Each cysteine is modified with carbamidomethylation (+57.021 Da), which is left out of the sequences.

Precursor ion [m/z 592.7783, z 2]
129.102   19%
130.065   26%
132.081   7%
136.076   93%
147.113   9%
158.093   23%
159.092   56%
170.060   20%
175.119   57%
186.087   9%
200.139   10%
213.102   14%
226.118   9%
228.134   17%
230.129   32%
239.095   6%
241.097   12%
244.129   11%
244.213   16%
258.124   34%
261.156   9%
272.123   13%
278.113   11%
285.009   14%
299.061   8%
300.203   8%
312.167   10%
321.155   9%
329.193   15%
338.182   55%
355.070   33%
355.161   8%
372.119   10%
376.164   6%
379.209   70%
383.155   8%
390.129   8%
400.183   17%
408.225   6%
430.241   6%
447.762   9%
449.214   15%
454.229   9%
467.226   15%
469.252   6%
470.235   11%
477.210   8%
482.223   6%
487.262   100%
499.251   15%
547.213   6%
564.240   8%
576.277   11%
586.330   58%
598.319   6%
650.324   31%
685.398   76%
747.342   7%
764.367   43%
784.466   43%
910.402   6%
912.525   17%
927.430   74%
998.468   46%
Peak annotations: 136.08 immonium Y, 158.09 y1-NH3, 159.09 immonium W, 175.12 y1, 230.13 a2, 258.12 b2, 278.11 int(YN), 469.25 y4-H2O, 470.24 y4-NH3, 487.26 y4, 650.32 y5, 747.34 y6-NH3, 764.37 y6, 910.40 y7-NH3, 927.43 y7, 998.47 y8
Suggested sequence: WAYNYPTNR, 0.99
Modifications: none
Formula: C55H73N15O15
Precursor error: +0.8 ppm
Bonds covered: 6 of 8
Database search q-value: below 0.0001
Taxon: Entamoeba histolytica

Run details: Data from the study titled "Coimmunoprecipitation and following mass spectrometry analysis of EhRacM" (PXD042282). The sample was taken from Entamoeba histolytica HM-1:IMSS. Sample conditions: strain: HM-1:IMSS; material: trophozoites; genotype: HA-EhRacM overexpression; treatment: DSP crosslinking; medium: BIS medium; extract: anti-HA co-immunoprecipitation eluate. The proteins were cleaved with trypsin. The instrument was Orbitrap Fusion Lumos.